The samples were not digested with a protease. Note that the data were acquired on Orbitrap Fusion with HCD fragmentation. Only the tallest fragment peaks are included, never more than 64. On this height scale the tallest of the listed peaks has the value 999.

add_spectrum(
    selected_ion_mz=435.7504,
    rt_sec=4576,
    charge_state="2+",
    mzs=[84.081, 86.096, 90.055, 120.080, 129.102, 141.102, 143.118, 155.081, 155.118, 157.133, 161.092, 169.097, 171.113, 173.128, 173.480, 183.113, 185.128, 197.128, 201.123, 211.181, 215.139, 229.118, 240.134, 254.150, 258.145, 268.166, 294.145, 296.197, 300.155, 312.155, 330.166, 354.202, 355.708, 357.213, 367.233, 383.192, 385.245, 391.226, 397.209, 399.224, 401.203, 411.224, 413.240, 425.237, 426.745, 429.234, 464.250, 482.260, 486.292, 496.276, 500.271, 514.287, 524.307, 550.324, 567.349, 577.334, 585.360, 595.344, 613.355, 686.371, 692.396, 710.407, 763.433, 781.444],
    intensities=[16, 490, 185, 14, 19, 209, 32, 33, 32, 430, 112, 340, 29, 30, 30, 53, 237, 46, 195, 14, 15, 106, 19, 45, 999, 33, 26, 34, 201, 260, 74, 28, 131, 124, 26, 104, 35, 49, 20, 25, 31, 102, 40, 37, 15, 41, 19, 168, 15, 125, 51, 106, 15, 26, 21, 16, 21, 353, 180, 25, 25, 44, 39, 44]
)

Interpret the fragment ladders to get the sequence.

Precursor at m/z 435.7504 and 2+, hence neutral mass 869.486 Da.

The y ladder begins at 19.018 (water plus a proton) and is read from the C-terminus:
y1 90.055: +71.037 = A
y2 161.092: +71.037 = A
y3 258.145: +97.053 = P
y4 357.213: +99.068 = V
y? 686.371: +329.158 = unidentified residues
From the last y ion up to MH+: 184.12 = maybe A + L/I; order not shown

Starting from a proton (1.007), the b series reads from the N-terminus:
b2 185.128: +184.121 = maybe A + L/I; order not shown
b3 300.155: +115.027 = D
b4 413.240: +113.085 = L/I
b5 514.287: +101.047 = T
b6 613.355: +99.068 = V
b7 710.407: +97.052 = P
b8 781.444: +71.037 = A
Interval from the last b ion to the full peptide (MH+ less H2O): 71.04 = A

So far the sequence reads (184.121 Da)DLTVPAA, with masses in place of the unread parts. Mass does not tell L from I, so L stands for either.

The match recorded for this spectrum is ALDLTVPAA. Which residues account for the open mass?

184.121 Da is AL, whose residues add up to 184.121.
Total: 869.486 Da calculated, 869.486 Da from the precursor.

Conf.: very high, 99%
Labelled peaks: 258.145 y3; 86.096 imm L/I; 157.133 a2; 595.344 b6-18; 169.097 int(PA); 312.155 int(DLT-18); 185.128 b2; 141.102 int(PA-28); 300.155 b3; 201.123 int(TV); 90.055 y1; 613.355 b6; 496.276 b5-18; 357.213 y4; 161.092 y2; 229.118 int(LD); 514.287 b5; 330.166 int(DLT); 183.113 int(TV-18); 197.128 int(VP); 710.407 b7; 781.444 b8; 429.234 int(DLTV); 413.240 b4; 763.433 b8-18; 385.245 a4; 268.166 int(VPA); 173.128 int(TV-28); 692.396 b7-18; 686.371 y7; 585.360 a6; 240.134 y3-18; 486.292 a5; 215.139 int(LT); 426.745 precursor-18(2+)